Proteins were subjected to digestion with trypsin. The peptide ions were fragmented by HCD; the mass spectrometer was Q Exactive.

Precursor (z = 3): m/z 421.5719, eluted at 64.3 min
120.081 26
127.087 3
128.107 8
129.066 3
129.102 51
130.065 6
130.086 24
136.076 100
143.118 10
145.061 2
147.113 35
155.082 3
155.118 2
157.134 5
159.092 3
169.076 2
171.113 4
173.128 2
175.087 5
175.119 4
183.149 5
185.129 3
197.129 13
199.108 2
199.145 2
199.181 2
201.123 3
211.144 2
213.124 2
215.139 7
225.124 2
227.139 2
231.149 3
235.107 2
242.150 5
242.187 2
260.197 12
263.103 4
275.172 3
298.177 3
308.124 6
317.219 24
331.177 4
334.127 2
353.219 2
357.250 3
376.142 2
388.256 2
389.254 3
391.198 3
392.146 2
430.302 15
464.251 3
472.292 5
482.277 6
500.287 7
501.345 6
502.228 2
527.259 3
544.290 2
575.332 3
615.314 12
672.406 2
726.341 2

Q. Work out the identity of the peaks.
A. 147.11: y1+ +K; 260.20: y2+ +L; 317.22: y3+ +G; 430.30: y4+ +L; 129.10: y1-H2O+; 130.09: y1-NH3+; 242.19: y2-H2O+; 225.12: b2-H2O+; 353.22: b3-H2O+; 500.29: b4-H2O+; 615.31: b5-H2O+; 215.14: a2+; 242.15: int. ALG; 389.25: int. IKF; 391.20: int. KFD; 392.15: int. FDE; 120.08: imm. F

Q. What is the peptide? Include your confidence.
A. EIKFDEALGLK - 99%

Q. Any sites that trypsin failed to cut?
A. 1 left uncut: after K3.

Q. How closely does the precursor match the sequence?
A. Expected m/z 421.5712; deviation +1.6 ppm.

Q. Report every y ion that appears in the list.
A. y1, y2, y3 and y4.

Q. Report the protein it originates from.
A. Glycosyl hydrolase, family 2 (TDE_1730, Q73LY2), residues 573 to 583.